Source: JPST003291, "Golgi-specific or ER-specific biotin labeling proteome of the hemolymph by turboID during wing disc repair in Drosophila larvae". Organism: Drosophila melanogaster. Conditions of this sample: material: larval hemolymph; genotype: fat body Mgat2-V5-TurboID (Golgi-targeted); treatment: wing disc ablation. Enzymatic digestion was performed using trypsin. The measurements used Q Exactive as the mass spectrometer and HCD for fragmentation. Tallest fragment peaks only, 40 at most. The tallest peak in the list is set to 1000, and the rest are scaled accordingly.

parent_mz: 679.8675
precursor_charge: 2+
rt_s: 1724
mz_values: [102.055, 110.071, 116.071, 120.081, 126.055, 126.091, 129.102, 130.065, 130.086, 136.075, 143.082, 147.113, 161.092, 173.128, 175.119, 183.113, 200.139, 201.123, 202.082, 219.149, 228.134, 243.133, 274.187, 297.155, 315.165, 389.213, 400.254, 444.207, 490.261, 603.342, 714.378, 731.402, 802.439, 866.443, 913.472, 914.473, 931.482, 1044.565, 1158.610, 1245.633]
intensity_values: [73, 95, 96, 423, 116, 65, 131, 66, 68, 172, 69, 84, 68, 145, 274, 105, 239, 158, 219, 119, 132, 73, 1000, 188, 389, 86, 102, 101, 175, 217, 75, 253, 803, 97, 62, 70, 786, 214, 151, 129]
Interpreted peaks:
* 102.06 = immonium E
* 129.10 = y1-H2O
* 130.09 = y1-NH3
* 147.11 = y1
* 200.14 = a2
* 201.12 = y2-NH3
* 228.13 = b2
* 297.16 = b3-H2O
* 315.17 = b3
* 444.21 = b4
* 802.44 = y7
* 1044.57 = y9
Best candidate: QVSELRDEIAAK
Reliability: probable, 90%
Elemental formula: C57H99N17O21
Intensity explained: 33%
Backbone bonds with an ion: 5 of 11
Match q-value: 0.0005
From protein: Kinesin heavy chain (Khc, P17210)
Residues: 736-747
Taxon: Drosophila melanogaster
Stretches of unproven order: Q1-V2, R6-A11